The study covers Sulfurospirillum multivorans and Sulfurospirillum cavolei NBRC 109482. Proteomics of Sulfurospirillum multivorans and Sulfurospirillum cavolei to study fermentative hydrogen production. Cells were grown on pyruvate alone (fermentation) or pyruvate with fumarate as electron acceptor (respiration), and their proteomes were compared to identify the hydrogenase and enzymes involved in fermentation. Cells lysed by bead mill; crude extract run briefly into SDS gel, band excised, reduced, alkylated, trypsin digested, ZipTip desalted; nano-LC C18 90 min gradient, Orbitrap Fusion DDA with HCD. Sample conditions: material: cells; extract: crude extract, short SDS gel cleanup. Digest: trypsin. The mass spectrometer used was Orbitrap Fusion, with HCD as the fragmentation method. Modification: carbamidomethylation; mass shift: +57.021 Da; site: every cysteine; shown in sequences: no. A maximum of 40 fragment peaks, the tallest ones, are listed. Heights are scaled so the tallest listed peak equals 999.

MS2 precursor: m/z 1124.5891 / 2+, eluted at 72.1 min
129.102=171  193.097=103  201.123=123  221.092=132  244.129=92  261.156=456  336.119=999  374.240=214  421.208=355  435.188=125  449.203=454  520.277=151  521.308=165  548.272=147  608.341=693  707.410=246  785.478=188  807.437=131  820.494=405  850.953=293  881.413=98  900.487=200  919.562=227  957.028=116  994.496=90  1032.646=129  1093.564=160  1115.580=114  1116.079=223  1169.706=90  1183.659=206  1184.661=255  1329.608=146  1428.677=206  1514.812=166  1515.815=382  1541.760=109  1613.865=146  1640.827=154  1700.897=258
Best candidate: GYDIVSGGTDNHLVLVSFLNK, probability 99%
Modified residues: none; Monoisotopic mass: 2247.1535 Da; Error: +4.5 ppm; Backbone bonds with an ion: 14 of 20; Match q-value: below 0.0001; Order taken from the database: G1-Y2, G7-N11, N20-K21
Ions assigned: 336.119: b3 | 608.341: y5 | 261.156: y2 | 449.203: b4 | 820.494: y7 | 421.208: a4 | 850.953: y16^2+ | 1700.897: y16 | 707.410: y6 | 919.562: y8 | 1116.079: precursor-NH3^2+ | 374.240: y3 | 1428.677: b14 | 900.487: y17^2+ | 129.102: y1-H2O | 521.308: y4 | 1640.827: b16 | 520.277: a5 | 548.272: b5 | 1329.608: b13 | 1613.865: y15 | 221.092: b2 | 807.437: y15^2+ | 1032.646: y9 | 957.028: y18^2+ | 1115.580: precursor-H2O^2+ | 1541.760: b15 | 193.097: a2 | 244.129: y2-NH3 | 1169.706: y10